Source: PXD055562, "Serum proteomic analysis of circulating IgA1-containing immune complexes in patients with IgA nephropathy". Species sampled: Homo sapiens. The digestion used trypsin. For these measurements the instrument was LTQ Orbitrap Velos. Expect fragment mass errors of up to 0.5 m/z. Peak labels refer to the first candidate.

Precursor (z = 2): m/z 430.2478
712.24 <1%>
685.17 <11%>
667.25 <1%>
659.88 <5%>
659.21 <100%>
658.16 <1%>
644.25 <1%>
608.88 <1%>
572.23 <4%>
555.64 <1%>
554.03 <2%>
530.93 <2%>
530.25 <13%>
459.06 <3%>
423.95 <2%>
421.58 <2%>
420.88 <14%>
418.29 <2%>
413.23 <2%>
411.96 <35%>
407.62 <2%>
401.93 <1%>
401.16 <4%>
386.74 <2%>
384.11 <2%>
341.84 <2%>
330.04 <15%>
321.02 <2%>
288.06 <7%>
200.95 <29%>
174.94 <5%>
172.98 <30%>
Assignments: no assignments
Top candidate: unassigned